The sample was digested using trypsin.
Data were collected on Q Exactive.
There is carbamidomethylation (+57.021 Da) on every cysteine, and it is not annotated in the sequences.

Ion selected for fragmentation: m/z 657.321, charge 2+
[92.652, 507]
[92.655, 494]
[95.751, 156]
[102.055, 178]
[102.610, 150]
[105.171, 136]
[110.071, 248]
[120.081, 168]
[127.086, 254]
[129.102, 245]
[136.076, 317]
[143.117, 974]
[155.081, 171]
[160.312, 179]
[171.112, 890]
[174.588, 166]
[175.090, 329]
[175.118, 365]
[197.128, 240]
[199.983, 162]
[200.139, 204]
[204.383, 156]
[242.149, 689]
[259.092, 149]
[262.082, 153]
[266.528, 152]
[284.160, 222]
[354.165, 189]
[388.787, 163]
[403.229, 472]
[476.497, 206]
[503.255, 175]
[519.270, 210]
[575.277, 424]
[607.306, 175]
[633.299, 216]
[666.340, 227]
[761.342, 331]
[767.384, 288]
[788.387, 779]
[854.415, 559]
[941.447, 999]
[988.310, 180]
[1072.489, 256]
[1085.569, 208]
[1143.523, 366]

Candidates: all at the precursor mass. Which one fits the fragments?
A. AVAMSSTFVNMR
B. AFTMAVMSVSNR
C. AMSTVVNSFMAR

Answer A: AVAMSSTFVNMR. Ion matches (b and y): 10 for A, 1 for B and 1 for C.

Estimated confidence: 0.99
Peak assignments:
120.081,Imm-F
143.117,a2
171.112,b2
175.118,y1
242.149,b3
519.270,y4
666.340,y5
767.384,y6
854.415,y7
941.447,y8
1072.489,y9
1143.523,y10